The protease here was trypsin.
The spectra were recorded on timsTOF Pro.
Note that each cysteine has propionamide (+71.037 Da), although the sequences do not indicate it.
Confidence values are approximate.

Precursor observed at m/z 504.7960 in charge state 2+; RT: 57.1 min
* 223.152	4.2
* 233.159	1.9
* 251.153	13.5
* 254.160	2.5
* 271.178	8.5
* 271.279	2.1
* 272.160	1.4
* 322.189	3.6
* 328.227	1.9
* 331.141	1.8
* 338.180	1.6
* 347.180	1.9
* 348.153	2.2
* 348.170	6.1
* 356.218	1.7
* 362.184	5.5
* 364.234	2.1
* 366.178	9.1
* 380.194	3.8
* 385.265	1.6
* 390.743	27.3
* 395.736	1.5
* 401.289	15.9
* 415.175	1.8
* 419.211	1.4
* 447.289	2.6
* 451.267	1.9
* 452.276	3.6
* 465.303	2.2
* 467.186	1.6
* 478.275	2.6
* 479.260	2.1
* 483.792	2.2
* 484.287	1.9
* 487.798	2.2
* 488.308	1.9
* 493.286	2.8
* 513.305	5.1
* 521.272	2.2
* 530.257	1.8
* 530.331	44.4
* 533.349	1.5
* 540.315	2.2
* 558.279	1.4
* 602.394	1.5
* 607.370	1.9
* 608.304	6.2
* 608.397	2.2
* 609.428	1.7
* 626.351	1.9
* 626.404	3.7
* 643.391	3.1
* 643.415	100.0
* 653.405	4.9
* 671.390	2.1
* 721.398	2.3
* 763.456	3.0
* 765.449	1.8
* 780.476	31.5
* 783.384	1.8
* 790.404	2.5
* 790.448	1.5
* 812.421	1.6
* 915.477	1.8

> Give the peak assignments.
251.153: int. LH | 271.178: y2-NH3 | 338.180: a3 | 348.170: b3-H2O | 356.218: int. LEI | 362.184: int. HLE-H2O | 364.234: int. LHL | 366.178: b3 | 380.194: int. HLE | 390.743: y6++ | 401.289: y3 | 447.289: y7++ | 451.267: a4 | 479.260: b4 | 513.305: y4-NH3 | 530.331: y4 | 608.304: b5 | 643.415: y5 | 721.398: b6 | 763.456: y6-NH3 | 780.476: y6

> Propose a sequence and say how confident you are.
{"DLHLEILR": "99%"}

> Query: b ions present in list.
b3, b4, b5 and b6.

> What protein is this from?
Coiled-coil domain-containing 92B (CCDC92B, A0A8I5KY20), residues 30 to 37.